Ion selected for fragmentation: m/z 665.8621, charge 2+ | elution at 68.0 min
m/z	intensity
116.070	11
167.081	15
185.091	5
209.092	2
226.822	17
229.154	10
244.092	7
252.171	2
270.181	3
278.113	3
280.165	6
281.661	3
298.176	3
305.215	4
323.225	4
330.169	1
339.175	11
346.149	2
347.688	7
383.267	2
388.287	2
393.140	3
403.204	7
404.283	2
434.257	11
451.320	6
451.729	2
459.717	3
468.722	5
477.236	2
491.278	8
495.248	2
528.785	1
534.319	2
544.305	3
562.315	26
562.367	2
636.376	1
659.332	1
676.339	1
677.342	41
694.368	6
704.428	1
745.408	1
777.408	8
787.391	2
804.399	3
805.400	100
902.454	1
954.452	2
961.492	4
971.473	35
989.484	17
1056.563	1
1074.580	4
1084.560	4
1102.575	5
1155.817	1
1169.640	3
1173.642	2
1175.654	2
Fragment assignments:
* 116.07 = y1 +P
* 229.15 = y2 +L
* 434.26 = b1 +[TMTpro]-E
* 491.28 = b2 +G
* 562.32 = b3 +A
* 677.34 = b4 +D
* 805.40 = b5 +Q
* 902.45 = b6 +P
* 989.48 = b7 +S
* 1102.58 = b8 +I
* 636.38 = y6-H2O
* 544.31 = b3-H2O
* 659.33 = b4-H2O
* 787.39 = b5-H2O
* 971.47 = b7-H2O
* 1084.56 = b8-H2O
* 534.32 = a3
* 777.41 = a5
* 961.49 = a7
* 1074.58 = a8
* 167.08 = internal PS-H2O
* 185.09 = internal PS
* 244.09 = internal DQ
* 280.17 = internal PSI-H2O
* 298.18 = internal PSI
* 305.22 = tag ion
Assignment: [TMTpro]-EGADQPSILP, probability 0.99
PTMs: a TMTpro tag on the N-terminus
Formula: C52[13C]7H96N12[15N]2O20
Theoretical neutral mass: 1329.7101 Da
Mass error: -0.3 ppm
Precursor neutral mass: 1329.710 Da

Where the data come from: Protein cleavage by trypsin. What were the spectra measured on? Orbitrap Fusion Lumos.